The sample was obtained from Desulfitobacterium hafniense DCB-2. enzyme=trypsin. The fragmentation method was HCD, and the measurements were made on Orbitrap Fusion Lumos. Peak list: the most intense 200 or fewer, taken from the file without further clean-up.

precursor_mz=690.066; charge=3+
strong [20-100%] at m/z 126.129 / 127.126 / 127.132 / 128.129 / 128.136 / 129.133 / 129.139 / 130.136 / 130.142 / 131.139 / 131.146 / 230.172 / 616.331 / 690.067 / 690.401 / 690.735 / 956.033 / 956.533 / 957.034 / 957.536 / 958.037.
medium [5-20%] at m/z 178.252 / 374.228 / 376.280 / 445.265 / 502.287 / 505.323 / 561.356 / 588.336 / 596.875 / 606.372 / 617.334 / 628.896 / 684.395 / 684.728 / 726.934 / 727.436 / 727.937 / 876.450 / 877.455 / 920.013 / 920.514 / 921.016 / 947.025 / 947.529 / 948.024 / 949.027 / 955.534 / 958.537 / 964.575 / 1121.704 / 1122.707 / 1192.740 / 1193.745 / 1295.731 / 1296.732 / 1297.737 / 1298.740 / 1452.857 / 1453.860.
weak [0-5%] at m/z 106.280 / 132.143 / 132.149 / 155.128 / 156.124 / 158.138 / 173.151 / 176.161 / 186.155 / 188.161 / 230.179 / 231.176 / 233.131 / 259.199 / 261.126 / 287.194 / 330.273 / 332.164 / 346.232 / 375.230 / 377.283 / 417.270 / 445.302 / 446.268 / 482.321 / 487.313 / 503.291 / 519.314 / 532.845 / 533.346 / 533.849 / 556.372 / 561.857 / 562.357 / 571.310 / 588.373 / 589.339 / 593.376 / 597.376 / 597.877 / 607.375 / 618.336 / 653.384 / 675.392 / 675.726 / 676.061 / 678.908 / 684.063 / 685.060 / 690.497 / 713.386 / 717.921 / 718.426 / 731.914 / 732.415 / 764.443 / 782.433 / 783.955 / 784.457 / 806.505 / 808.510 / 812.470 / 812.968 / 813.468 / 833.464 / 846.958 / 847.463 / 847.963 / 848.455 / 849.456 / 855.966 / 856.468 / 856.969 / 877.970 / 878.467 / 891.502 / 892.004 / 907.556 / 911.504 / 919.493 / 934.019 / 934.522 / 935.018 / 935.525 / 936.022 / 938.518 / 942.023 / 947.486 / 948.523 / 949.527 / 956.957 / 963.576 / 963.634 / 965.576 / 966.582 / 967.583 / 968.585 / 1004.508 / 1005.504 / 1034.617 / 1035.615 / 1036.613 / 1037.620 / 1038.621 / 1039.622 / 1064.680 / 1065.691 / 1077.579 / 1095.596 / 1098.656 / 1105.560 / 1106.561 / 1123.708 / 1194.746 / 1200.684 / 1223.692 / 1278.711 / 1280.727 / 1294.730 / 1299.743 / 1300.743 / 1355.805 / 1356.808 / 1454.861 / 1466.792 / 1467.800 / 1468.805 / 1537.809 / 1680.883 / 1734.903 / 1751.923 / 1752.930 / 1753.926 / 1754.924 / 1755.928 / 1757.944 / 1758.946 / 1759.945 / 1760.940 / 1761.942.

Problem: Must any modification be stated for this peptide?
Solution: Yes, it is modified: a TMT 6/10/11-plex tag on the N-terminus, a TMT 6/10/11-plex tag on K11 and a TMT 6/10/11-plex tag on K14.

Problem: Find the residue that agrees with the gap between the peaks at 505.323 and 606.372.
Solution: Observed difference: 101.049. Matching residue: threonine (T). Residue mass: 101.048.

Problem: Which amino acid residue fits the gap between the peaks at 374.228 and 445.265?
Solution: With a residue mass of 71.037, alanine (A) matches the gap of 71.037.

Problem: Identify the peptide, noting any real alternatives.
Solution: [+229.1629]-GSAGNPYAGTK[+229.1629]TEK[+229.1629] (99%)

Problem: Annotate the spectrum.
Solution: 376.280 y1 +K[+229.1629] | 505.323 y2 +E | 606.372 y3 +T | 963.634 y4 +K[+229.1629] | 482.321 y4(2+) | 1064.680 y5 +T | 532.845 y5(2+) | 1121.704 y6 +G | 561.356 y6(2+) | 1192.740 y7 +A | 596.875 y7(2+) | 1355.805 y8 +Y | 1452.857 y9 +P | 726.934 y9(2+) | 783.955 y10(2+) +N | 812.470 y11(2+) +G | 891.502 y13(2+) +SA | 287.194 b1 +[+229.1629]-G | 374.228 b2 +S | 445.265 b3 +A | 502.287 b4 +G | 616.331 b5 +N | 713.386 b6 +P | 876.450 b7 +Y | 947.486 b8 +A | 1004.508 b9 +G | 1105.560 b10 +T | 731.914 b11(2+) +K[+229.1629] | 782.433 b12(2+) +T | 846.958 b13(2+) +E | 487.313 y2-18 | 718.426 y9-17(2+) | 259.199 a1 | 346.232 a2 | 417.270 a3 | 588.336 a5 | 848.455 a7 | 919.493 a8 | 684.063 parent-18(3+) | 684.395 parent-17(3+) | 690.067 parent(3+) | 233.131 int. PY-28 | 261.126 int. PY | 332.164 int. PYA | 230.172 cleaved tag | 126.129 reporter ion | 127.126 reporter ion | 127.132 reporter ion | 128.129 reporter ion | 128.136 reporter ion | 129.133 reporter ion | 129.139 reporter ion | 130.136 reporter ion | 130.142 reporter ion | 131.139 reporter ion | 131.146 reporter ion | 132.143 reporter ion+i | 132.149 reporter ion+i | 231.176 cleaved tag+i | 375.230 b2+i | 377.283 y1+i | 446.268 b3+i | 503.291 b4+i | 533.346 y5(2+)+i | 533.849 y5(2+)+2i | 561.857 y6(2+)+i | 562.357 y6(2+)+2i | 589.339 a5+i | 597.376 y7(2+)+i | 597.877 y7(2+)+2i | 607.375 y3+i | 617.334 b5+i | 618.336 b5+2i | 684.728 parent-17(3+)+i | 685.060 parent-17(3+)+2i | 690.401 parent(3+)+i | 690.735 parent(3+)+2i | 727.436 y9(2+)+i | 727.937 y9(2+)+2i | 732.415 b11(2+)+i | 784.457 y10(2+)+i | 812.968 y11(2+)+i | 813.468 y11(2+)+2i | 847.463 b13(2+)+i | 847.963 b13(2+)+2i | 849.456 a7+i | 877.455 b7+i | 892.004 y13(2+)+i | 1005.504 b9+i | 1065.691 y5+i | 1106.561 b10+i | 1122.707 y6+i | 1123.708 y6+2i | 1193.745 y7+i | 1194.746 y7+2i | 1356.808 y8+i | 1453.860 y9+i | 1454.861 y9+2i

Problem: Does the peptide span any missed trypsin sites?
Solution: 1 found, after K11.

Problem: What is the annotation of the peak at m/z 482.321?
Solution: m/z 482.321 is assigned as y4(2+), that is, the last 4 residues (KTEK), charge 2+.